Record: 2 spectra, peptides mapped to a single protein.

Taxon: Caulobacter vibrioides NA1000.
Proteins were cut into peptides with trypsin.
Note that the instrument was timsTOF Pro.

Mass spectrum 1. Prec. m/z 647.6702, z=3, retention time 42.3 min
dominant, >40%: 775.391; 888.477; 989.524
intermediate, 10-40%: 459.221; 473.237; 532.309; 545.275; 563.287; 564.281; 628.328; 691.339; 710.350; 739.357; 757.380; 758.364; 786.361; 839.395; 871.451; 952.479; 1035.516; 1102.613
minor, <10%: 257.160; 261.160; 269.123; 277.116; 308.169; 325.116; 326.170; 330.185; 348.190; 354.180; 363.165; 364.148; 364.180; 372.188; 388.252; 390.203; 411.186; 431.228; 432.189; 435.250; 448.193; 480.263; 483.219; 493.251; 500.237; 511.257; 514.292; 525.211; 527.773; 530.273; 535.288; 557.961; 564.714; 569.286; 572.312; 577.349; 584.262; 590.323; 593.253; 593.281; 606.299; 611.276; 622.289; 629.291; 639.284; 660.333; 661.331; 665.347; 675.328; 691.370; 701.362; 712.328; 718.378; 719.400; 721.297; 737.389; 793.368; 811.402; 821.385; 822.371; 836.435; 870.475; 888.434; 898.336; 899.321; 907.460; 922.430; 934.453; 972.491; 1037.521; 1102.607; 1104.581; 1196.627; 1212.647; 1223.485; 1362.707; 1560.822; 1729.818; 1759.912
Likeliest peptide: YAQSLFELTIENGSLQK - firm
Fragment annotation: 388.252 -> y3 +LQK, 532.309 -> y5 +GS, 775.391 -> y7 +EN, 888.477 -> y8 +I, 989.524 -> y9 +T, 1102.607 -> y10 +L, 363.165 -> b3 +YAQ, 563.287 -> b5 +SL, 710.350 -> b6 +F, 839.395 -> b7 +E, 952.479 -> b8 +L, 257.160 -> y2-H2O, 514.292 -> y5-H2O, 757.380 -> y7-H2O, 758.364 -> y7-NH3, 870.475 -> y8-H2O, 871.451 -> y8-NH3, 972.491 -> y9-NH3, 737.389 -> y13-H2O 2+, 1560.822 -> y14-H2O, 1759.912 -> y16-H2O, 432.189 -> b4-H2O, 545.275 -> b5-H2O, 821.385 -> b7-H2O, 822.371 -> b7-NH3, 934.453 -> b8-H2O, 1035.516 -> b9-H2O, 535.288 -> a5, 811.402 -> a7, 261.160 -> LF internal, 277.116 -> FE internal, 348.190 -> SLF internal, 372.188 -> NGSL internal, 390.203 -> LFE internal

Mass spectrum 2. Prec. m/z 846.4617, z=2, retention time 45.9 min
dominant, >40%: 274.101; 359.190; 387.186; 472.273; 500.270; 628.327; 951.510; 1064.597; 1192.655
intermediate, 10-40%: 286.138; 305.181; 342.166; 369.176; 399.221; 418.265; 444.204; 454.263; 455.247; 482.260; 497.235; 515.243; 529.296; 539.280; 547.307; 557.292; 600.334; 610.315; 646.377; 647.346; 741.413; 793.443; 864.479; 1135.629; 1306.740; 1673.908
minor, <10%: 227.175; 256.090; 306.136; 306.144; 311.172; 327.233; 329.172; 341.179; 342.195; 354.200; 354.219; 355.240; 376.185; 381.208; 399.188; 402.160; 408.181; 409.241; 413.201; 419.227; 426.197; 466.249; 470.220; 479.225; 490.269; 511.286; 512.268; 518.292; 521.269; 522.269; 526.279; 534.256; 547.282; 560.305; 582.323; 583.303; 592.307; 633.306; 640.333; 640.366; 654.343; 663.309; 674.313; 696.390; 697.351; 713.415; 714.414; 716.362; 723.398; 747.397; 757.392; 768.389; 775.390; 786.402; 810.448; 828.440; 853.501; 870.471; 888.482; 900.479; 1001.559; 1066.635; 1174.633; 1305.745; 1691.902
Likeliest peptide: TGDLLGAISAFVELSAK - firm
Fragment annotation: 305.181 -> y3 +SAK, 418.265 -> y4 +L, 547.307 -> y5 +E, 646.377 -> y6 +V, 793.443 -> y7 +F, 864.479 -> y8 +A, 951.510 -> y9 +S, 1064.597 -> y10 +I, 1135.629 -> y11 +A, 1192.655 -> y12 +G, 1305.745 -> y13 +L, 274.101 -> b3 +TGD, 387.186 -> b4 +L, 500.270 -> b5 +L, 557.292 -> b6 +G, 628.327 -> b7 +A, 741.413 -> b8 +I, 828.440 -> b9 +S, 529.296 -> y5-H2O, 1174.633 -> y12-H2O, 256.090 -> b3-H2O, 369.176 -> b4-H2O, 482.260 -> b5-H2O, 539.280 -> b6-H2O, 610.315 -> b7-H2O, 723.398 -> b8-H2O, 359.190 -> a4, 472.273 -> a5, 600.334 -> a7, 713.415 -> a8, 227.175 -> LL internal, 286.138 -> GDL internal, 306.144 -> SAF internal, 376.185 -> FVE internal, 399.221 -> GDLL internal, 419.227 -> ISAF internal

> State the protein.
ATP synthase subunit delta (atpH, B8H5I3).

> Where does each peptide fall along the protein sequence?
YAQSLFELTIENGSLQK (14-30), TGDLLGAISAFVELSAK (92-108).

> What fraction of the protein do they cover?
Residue count: 34 covered of 184 total (18%).